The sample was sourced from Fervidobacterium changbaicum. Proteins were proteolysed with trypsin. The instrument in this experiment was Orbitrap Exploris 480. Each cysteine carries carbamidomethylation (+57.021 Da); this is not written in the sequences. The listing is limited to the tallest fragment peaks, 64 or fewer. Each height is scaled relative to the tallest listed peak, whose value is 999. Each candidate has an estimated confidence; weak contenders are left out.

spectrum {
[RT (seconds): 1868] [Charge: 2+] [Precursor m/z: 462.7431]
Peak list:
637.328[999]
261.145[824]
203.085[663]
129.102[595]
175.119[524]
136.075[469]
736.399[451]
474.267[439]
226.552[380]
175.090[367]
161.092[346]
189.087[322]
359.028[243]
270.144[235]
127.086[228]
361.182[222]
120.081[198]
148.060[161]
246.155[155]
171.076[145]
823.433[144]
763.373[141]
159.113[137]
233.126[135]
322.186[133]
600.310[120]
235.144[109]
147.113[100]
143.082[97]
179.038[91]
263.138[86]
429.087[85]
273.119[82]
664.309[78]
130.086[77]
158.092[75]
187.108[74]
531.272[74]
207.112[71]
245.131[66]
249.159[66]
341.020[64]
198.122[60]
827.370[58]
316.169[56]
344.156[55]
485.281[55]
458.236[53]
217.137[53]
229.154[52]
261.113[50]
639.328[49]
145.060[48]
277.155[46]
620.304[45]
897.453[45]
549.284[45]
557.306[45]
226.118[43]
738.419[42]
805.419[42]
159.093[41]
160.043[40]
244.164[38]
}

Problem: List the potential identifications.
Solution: TSVYLADR (99%)

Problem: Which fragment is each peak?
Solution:
mz,ion
637.328,y5
175.119,y1
136.075,Imm-Y
736.399,y6
474.267,y4
161.092,a2
189.087,b2
270.144,b3-H2O
361.182,y3
171.076,b2-H2O
823.433,y7
159.113,internal SV-CO
235.144,internal VY-CO
263.138,internal VY
273.119,y2-NH3
158.092,y1-NH3
187.108,internal SV
249.159,internal YL-CO
344.156,y3-NH3
277.155,internal YL
620.304,y5-NH3
805.419,y7-H2O

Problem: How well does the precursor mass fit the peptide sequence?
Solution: m/z (calc) = 462.7429; error = +0.4 ppm.

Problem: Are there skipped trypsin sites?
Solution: No site was missed.